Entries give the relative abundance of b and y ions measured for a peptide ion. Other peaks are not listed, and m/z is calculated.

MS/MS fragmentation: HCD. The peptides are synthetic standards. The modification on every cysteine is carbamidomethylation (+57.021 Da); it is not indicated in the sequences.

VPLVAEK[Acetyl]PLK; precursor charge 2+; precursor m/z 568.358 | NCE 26
518.824(999) = y9 2+ | 727.435(340) = y6 | 826.503(330) = y7 | 939.587(280) = y8 |
310.213(160) = b3 | 197.128(130) = b2 | 409.281(80) = b4 | 656.398(80) = y5 |
1036.640(70) = y9 | 357.250(60) = y3 | 527.355(50) = y4 | 147.113(30) = y1 |
779.466(30) = b7 | 470.297(20) = y8 2+ | 480.318(20) = b5 | 989.603(20) = b9

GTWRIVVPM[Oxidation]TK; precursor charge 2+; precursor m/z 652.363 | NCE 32
812.478(999) = b7 | 492.249(491) = y4 | 248.160(271) = y2 | 713.409(237) = b6 |
147.113(152) = y1 | 455.269(85) = b8 2+ | 1056.566(85) = b9 | 501.257(51) = b4 |
591.317(51) = y5 | 395.196(34) = y3 | 614.341(34) = b5 | 1157.614(34) = b10 |
690.385(17) = y6 | 803.470(17) = y7 | 909.531(17) = b8

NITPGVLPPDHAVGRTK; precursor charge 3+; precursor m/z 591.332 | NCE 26
722.407(999) = y14 2+ | 772.931(450) = y15 2+ | 228.134(290) = b2 | 329.182(180) = b3 |
539.294(130) = y10 2+ | 1077.580(70) = y10 | 595.836(60) = y11 2+ | 673.881(60) = y13 2+ |
768.448(30) = y7 | 582.325(20) = b6 | 645.370(10) = y12 2+

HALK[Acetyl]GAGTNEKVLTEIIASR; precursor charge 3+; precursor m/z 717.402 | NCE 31
902.531(999) = y8 | 1001.599(689) = y9 | 789.446(649) = y7 | 209.103(539) = b2 |
971.552(480) = y18 2+ | 624.838(430) = b12 2+ | 1021.506(400) = b10 | 829.957(320) = y16 2+ |
1007.071(300) = y19 2+ | 688.399(260) = y6 | 915.010(260) = y17 2+ | 492.293(210) = b4 |
620.352(190) = b6 | 559.356(180) = y5 | 1129.694(170) = y10 | 446.272(150) = y4 |
892.464(150) = b9 | 681.380(130) = b13 2+ | 778.421(120) = b8 | 322.187(100) = b3 |
677.373(100) = b7 | 175.119(90) = y1 | 333.188(80) = y3 | 1149.601(70) = b11 |
565.351(50) = y10 2+ | 765.928(50) = y14 2+ | 511.257(40) = b10 2+ | 549.314(40) = b5 |
801.446(40) = y15 2+ | 262.151(30) = y2 | 629.872(30) = y11 2+

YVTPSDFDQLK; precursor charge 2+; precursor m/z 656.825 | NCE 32
949.463(999) = y8 | 263.139(959) = b2 | 475.235(659) = y8 2+ | 1050.510(539) = y9 |
852.410(360) = y7 | 525.759(320) = y9 2+ | 364.187(230) = b3 | 147.113(210) = y1 |
650.351(180) = y5 | 388.255(140) = y3 | 765.378(130) = y6 | 260.197(110) = y2 |
503.282(100) = y4 | 1149.579(30) = y10

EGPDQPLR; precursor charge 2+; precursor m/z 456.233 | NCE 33
385.256(999) = y3 | 175.119(340) = y1 | 628.341(330) = y5 | 513.314(300) = y4 |
363.201(210) = y6 2+ | 725.394(110) = y6 | 288.203(60) = y2 | 782.416(40) = y7 |
391.711(30) = y7 2+ | 187.071(20) = b2

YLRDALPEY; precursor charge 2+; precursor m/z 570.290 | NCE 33
732.404(999) = b6 | 408.177(320) = y3 | 958.499(260) = b8 | 182.081(200) = y1 |
619.320(180) = b5 | 415.232(40) = b7 2+ | 548.283(40) = b4 | 311.124(30) = y2 |
863.426(30) = y7 | 433.256(20) = b3

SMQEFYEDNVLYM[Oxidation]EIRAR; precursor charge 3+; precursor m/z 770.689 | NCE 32
917.943(999) = y14 2+ | 844.409(969) = y13 2+ | 982.465(729) = y15 2+ | 762.877(619) = y12 2+ |
640.843(490) = y10 2+ | 698.356(370) = y11 2+ | 219.080(320) = b2 | 1046.494(310) = y16 2+ |
347.138(260) = b3 | 476.181(190) = b4 | 175.119(170) = y1 | 534.287(100) = y8 2+ |
515.341(90) = y4 | 246.156(50) = y2 | 477.745(50) = y7 2+ | 583.821(50) = y9 2+ |
623.249(30) = b5 | 644.384(30) = y5 | 954.483(20) = y7

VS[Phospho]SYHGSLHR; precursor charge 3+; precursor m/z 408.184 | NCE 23
562.238(999) = y9 2+ | 478.738(420) = y8 2+ | 569.315(420) = y5 | 353.691(360) = y6 2+ |
175.119(150) = y1 | 327.618(100) = b5 2+ | 435.222(90) = y7 2+ | 706.374(90) = y6 |
267.074(60) = b2 | 285.161(60) = y5 2+ | 312.178(60) = y2 | 425.262(50) = y3 |
356.129(30) = b6 2+ | 399.645(20) = b7 2+ | 156.593(10) = y2 2+ | 524.716(10) = b9 2+

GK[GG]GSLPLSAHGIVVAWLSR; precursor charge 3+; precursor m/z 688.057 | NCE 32
753.433(999) = y14 2+ | 882.002(979) = y17 2+ | 1000.594(549) = y9 | 830.488(260) = y7 |
300.167(230) = b2 | 1137.653(230) = y10 | 569.330(180) = y10 2+ | 731.420(180) = y6 |
809.975(150) = y15 2+ | 632.352(140) = y5 | 648.365(130) = y12 2+ | 853.491(130) = y16 2+ |
1208.690(110) = y11 | 557.304(100) = b5 | 175.119(90) = y1 | 943.572(90) = y8 |
1295.722(90) = y12 | 1505.859(80) = y14 | 561.314(60) = y4 | 357.188(50) = b3 |
704.907(50) = y13 2+ | 854.473(50) = b8 | 375.235(40) = y3 | 444.220(40) = b4 |
604.849(40) = y11 2+ | 925.510(40) = b9 | 1408.806(30) = y13 | 262.151(20) = y2

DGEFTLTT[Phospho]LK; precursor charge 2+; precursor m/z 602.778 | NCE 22
903.459(999) = y7 | 756.390(939) = y6 | 302.098(839) = b3 | 655.343(400) = y5 |
542.259(370) = y4 | 449.167(200) = b4 | 173.056(180) = b2 | 441.211(170) = y3 |
452.233(110) = y7 2+ | 147.113(100) = y1 | 550.214(90) = b5 | 663.298(80) = b6 |
516.754(60) = y8 2+ | 764.346(60) = b7 | 260.197(50) = y2 | 1032.501(50) = y8